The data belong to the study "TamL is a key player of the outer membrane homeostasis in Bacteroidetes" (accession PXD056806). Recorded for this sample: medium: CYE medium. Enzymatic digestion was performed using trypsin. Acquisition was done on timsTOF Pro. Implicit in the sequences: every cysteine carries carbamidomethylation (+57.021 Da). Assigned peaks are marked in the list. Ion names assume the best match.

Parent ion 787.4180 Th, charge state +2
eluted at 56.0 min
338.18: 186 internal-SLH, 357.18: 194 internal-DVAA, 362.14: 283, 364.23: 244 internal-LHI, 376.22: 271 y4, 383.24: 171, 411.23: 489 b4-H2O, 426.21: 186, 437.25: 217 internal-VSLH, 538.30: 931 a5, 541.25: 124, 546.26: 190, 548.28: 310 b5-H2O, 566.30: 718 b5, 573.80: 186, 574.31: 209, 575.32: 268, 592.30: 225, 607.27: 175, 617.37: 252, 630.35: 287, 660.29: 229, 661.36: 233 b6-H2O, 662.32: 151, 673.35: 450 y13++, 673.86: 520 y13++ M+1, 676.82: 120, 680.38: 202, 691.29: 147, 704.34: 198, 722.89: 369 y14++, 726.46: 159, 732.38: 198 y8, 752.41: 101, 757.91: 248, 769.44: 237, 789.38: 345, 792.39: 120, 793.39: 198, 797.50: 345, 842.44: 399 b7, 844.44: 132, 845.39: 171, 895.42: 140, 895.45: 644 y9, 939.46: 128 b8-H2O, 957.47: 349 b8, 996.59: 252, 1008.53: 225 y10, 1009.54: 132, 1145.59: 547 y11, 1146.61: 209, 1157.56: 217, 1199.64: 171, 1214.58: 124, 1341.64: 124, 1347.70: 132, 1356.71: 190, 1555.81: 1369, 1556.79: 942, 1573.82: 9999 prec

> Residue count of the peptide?
Its length is 15 residues.

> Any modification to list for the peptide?
None to report.

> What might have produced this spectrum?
{"EVSLHIYDVAAGTAK": "very strong, 99%"}

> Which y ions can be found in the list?
y4, y8, y9, y10, y11, y13 and y14.

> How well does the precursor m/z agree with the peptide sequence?
The m/z should be 787.4147 in theory, so the error is +4.2 ppm.

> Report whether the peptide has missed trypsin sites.
Missed sites: 0.